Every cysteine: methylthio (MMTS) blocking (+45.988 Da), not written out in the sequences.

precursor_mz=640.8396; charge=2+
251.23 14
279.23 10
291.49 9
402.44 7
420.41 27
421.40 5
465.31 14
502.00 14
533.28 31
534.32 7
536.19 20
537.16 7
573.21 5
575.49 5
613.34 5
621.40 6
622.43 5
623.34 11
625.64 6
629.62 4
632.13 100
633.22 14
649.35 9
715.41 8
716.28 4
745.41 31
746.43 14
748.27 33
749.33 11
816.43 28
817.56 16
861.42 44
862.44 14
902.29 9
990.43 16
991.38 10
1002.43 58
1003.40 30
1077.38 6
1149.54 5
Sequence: MFWALVLESGK
Confidence in the match: near certain
Modified residues: none
Chemical formula: C61H93N13O15S
Calculated mass: 1279.6635 Da
Precursor error: +0.9 ppm
Cleavages seen: 9 of 10
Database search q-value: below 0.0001
Source protein: FK506-binding protein (BEMITA_LOCUS4511, A0A9P0EZ89)
Taxon: Bemisia tabaci
Neutral mass: 1279.665 Da
Residues whose order the peaks leave open: G10-K11
Peaks accounted for: 420.41 [y4]; 533.28 [y5]; 745.41 [y7]; 816.43 [y8]; 1002.43 [y9]; 502.00 [y9++]; 1149.54 [y10]; 575.49 [y10++]; 279.23 [b2]; 465.31 [b3]; 536.19 [b4]; 649.35 [b5]; 748.27 [b6]; 861.42 [b7]; 990.43 [b8]; 1077.38 [b9]; 251.23 [a2]; 621.40 [a5]; 421.40 [y4 13C]; 534.32 [y5 13C]; 537.16 [b4 13C]; 746.43 [y7 13C]; 749.33 [b6 13C]; 817.56 [y8 13C]; 862.44 [b7 13C]; 991.38 [b8 13C]; 1003.40 [y9 13C]

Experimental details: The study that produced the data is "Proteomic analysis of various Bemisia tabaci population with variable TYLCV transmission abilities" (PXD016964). Origin (species): Bemisia tabaci. Sample conditions: material: whole adult insects; medium: cotton seedlings. The digesting enzyme was trypsin. Instrument: LTQ Orbitrap Velos. Fragment tolerance: 0.5 m/z.